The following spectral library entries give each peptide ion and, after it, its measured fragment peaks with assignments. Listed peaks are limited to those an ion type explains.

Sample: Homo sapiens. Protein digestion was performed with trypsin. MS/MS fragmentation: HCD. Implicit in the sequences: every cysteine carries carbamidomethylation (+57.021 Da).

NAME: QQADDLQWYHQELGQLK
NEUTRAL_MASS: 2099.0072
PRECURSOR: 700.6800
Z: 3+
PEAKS
101.071 [502] <a1>,
102.055 [146] <immonium E>,
110.072 [621] <immonium H>,
129.102 [975] <y1-H2O>,
130.086 [527] <y1-NH3>,
136.076 [999] <immonium Y>,
143.118 [350] <int. LG-CO>,
147.113 [723] <y1>,
159.092 [507] <immonium W>,
171.113 [263] <int. LG>,
186.088 [164] <int. GQ>,
187.071 [126] <int. AD>,
239.114 [233] <b2-H2O>,
240.098 [900] <b2-NH3>,
242.150 [218] <int. LQ>,
260.197 [334] <y2>,
299.172 [136] <int. LGQ>,
302.098 [373] <int. ADD>,
311.135 [247] <b3-NH3>,
357.177 [155] <int. DLQ>,
425.175 [131] <b4-H2O>,
445.279 [228] <y4>,
476.764 [215] <y8++>,
540.203 [308] <b5-H2O>,
558.364 [199] <y5>,
687.404 [176] <y6>,
706.854 [142] <y11-NH3++>,
781.345 [314] <b7-H2O>,
798.442 [192] <y7-NH3>,
815.463 [218] <y7>,
952.524 [398] <y8>,
1115.587 [185] <y9>
END
Est. probability: 0.99

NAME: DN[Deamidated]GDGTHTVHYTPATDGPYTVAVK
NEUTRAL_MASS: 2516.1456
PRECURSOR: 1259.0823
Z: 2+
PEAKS
130.086 [153] <y1-NH3>,
147.113 [161] <y1>,
246.181 [334] <y2>,
317.218 [669] <y3>,
416.286 [344] <y4>,
517.334 [260] <y5>,
698.237 [293] <b7>,
799.280 [381] <b8>,
834.469 [999] <y8>,
870.852 [314] <b17++>,
880.337 [311] <b9-H2O>,
898.347 [461] <b9>,
1035.401 [306] <b10>,
1042.423 [497] <b20-H2O++>,
1050.535 [200] <y10>,
1051.432 [353] <b20++>,
1058.018 [165] <y20++>,
1100.963 [217] <b21++>,
1127.473 [266] <b22-H2O++>,
1136.477 [379] <b22++>,
1144.039 [381] <y22++>,
1198.472 [696] <b11>,
1218.634 [916] <y12>,
1281.492 [488] <b12-H2O>,
1299.530 [604] <b12>,
1319.664 [395] <y13>,
1464.702 [162] <y14-H2O>,
1482.720 [342] <y14>,
1619.777 [325] <y15>,
1683.646 [429] <b16>
END
Est. probability: 0.99

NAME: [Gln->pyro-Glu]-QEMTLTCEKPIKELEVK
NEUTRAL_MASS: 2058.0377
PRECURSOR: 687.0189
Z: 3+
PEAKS
102.055 [147] <immonium E>,
104.053 [681] <immonium M>,
129.102 [999] <y1-H2O>,
130.086 [328] <y1-NH3>,
133.043 [97] <immonium C(cam)>,
147.113 [508] <y1>,
213.088 [103] <a2>,
228.170 [109] <y2-H2O>,
241.082 [128] <b2>,
246.181 [527] <y2>,
339.238 [95] <int. KPI>,
357.214 [116] <y3-H2O>,
372.123 [313] <b3>,
391.127 [170] <int. TCE>,
455.159 [604] <b4-H2O>,
473.170 [351] <b4>,
488.307 [162] <y4>,
599.340 [110] <y5-H2O>,
617.349 [127] <y5>,
710.406 [193] <int. PIKELE>,
737.403 [186] <y12++>,
737.903 [211] <y12++ iso1>,
745.449 [138] <y6>,
937.575 [93] <y8-H2O>,
955.582 [579] <y8>,
1083.676 [94] <y9>
END
Est. probability: 0.99

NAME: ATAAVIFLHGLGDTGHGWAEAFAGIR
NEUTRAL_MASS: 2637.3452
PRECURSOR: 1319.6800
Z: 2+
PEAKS
110.072 [537] <immonium H>,
120.081 [126] <immonium F>,
175.119 [283] <y1>,
195.087 [110] <int. HG>,
226.119 [210] <b3-H2O>,
244.129 [134] <b3>,
315.166 [604] <b4>,
345.223 [189] <y3>,
386.239 [149] <a5>,
396.222 [180] <b5-H2O>,
414.233 [546] <b5>,
416.257 [130] <y4>,
509.306 [149] <b6-H2O>,
527.318 [354] <b6>,
634.369 [303] <y6>,
656.372 [189] <b7-H2O>,
674.385 [419] <b7>,
769.457 [152] <b8-H2O>,
787.459 [163] <b8>,
834.439 [164] <y8>,
924.529 [572] <b9>,
926.444 [438] <y18++>,
926.950 [579] <y18++ iso1>,
981.556 [319] <b10>,
982.975 [167] <y19++>,
1056.520 [255] <y20++>,
1057.025 [364] <y20++ iso1>,
1077.547 [421] <y10>,
1094.633 [353] <b11>,
1113.060 [198] <y21++>,
1113.563 [337] <y21++ iso1>,
1214.594 [155] <y11>,
1266.678 [398] <b13>,
1271.626 [238] <y12>,
1310.681 [600] <parent-H2O++>,
1372.672 [817] <y13>,
1487.685 [125] <y14>,
1544.720 [494] <y15>,
1657.819 [203] <y16>,
1714.822 [999] <y17>,
1851.889 [552] <y18>
END
Est. probability: 0.99

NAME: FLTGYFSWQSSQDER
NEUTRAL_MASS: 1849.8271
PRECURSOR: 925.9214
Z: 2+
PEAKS
101.072 [70] <immonium Q>,
120.081 [999] <immonium F>,
136.076 [659] <immonium Y>,
159.092 [203] <immonium W>,
175.119 [354] <y1>,
197.129 [100] <int. LT-H2O>,
215.139 [108] <int. LT>,
233.165 [669] <a2>,
261.160 [324] <b2>,
304.131 [80] <int. TGY-H2O>,
304.162 [746] <y2>,
322.140 [283] <int. TGY>,
362.209 [60] <b3>,
368.160 [57] <int. GYF>,
419.183 [75] <y3>,
469.206 [73] <int. TGYF>,
554.296 [64] <a5>,
582.291 [54] <b5>,
634.284 [136] <y5>,
721.313 [430] <y6>,
831.362 [94] <y7-H2O>,
832.345 [126] <y7-NH3>,
849.369 [328] <y7>,
1035.448 [366] <y8>,
1122.482 [644] <y9>,
1252.532 [58] <y10-NH3>,
1269.552 [470] <y10>,
1432.603 [86] <y11>,
1489.640 [154] <y12>,
1590.680 [143] <y13>
END
Est. probability: 0.99

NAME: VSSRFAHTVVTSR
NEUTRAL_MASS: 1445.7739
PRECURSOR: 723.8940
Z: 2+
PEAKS
110.072 [676] <immonium H>,
112.087 [257] <immonium R-NH3>,
158.093 [193] <y1-NH3>,
159.113 [210] <a2>,
173.128 [114] <int. TV-CO>,
175.119 [805] <y1>,
187.108 [170] <b2>,
201.124 [160] <int. TV>,
209.104 [128] <int. AH>,
245.124 [185] <y2-NH3>,
262.151 [232] <y2>,
346.171 [181] <y3-NH3>,
363.200 [150] <y3>,
393.207 [235] <b7++>,
413.215 [95] <b4-NH3>,
430.241 [313] <b4>,
434.725 [375] <b8-H2O++>,
443.731 [413] <b8++>,
462.268 [172] <y4>,
484.259 [128] <b9-H2O++>,
493.265 [118] <b9++>,
549.315 [94] <a5>,
561.335 [216] <y5>,
577.309 [94] <b5>,
620.353 [115] <a6>,
648.346 [147] <b6>,
662.384 [399] <y6>,
665.848 [144] <y12-NH3++>,
714.889 [571] <parent-H2O++>,
715.386 [999] <parent-NH3++>,
757.407 [94] <a7>,
785.405 [207] <b7>,
799.443 [455] <y7>,
870.484 [311] <y8>,
957.526 [97] <a9>,
985.521 [146] <b9>,
1017.552 [389] <y9>
END
Est. probability: 0.99